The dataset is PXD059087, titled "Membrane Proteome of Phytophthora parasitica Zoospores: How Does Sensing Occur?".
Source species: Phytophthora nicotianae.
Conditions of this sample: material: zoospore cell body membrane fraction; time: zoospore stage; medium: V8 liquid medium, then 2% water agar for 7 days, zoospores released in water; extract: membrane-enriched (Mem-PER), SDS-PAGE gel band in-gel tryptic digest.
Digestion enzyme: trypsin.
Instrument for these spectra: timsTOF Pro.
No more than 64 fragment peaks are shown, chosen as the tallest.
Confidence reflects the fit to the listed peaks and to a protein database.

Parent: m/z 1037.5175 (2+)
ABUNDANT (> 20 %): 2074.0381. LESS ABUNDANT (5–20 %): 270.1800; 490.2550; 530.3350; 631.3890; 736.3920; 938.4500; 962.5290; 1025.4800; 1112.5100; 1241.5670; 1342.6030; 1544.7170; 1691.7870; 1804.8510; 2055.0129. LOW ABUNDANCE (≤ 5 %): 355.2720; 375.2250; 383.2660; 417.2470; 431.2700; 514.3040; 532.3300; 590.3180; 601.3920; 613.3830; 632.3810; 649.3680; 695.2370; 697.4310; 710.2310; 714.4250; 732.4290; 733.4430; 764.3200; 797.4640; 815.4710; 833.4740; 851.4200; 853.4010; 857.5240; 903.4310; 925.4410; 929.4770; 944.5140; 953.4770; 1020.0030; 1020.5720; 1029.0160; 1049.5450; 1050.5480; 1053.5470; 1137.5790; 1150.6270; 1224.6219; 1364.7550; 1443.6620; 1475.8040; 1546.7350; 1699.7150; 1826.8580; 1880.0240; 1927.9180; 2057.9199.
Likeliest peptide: VVAIFTTTESSSDFVDEVK
Probability correct: 0.99
Precursor mass error: +2.4 ppm
Matched intensity: 77%
Bond coverage: 14 of 18
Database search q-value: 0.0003
Precursor neutral mass: 2073.020 Da
Assignments: 375.2250 is y3 +EVK | 490.2550 is y4 +D | 736.3920 is y6 +FV | 851.4200 is y7 +D | 938.4500 is y8 +S | 1025.4800 is y9 +S | 1112.5100 is y10 +S | 1241.5670 is y11 +E | 1342.6030 is y12 +T | 1443.6620 is y13 +T | 1544.7170 is y14 +T | 1691.7870 is y15 +F | 1804.8510 is y16 +I | 270.1800 is b3 +VVA | 383.2660 is b4 +I | 530.3350 is b5 +F | 631.3890 is b6 +T | 732.4290 is b7 +T | 833.4740 is b8 +T | 962.5290 is b9 +E | 1049.5450 is b10 +S | 1927.9180 is b18 | 613.3830 is b6-H2O | 714.4250 is b7-H2O | 815.4710 is b8-H2O | 944.5140 is b9-H2O | 355.2720 is a4 | 1029.0160 is p-NH3++ | 2074.0381 is p | 431.2700 is int(VAIF) | 1050.5480 is b10 13C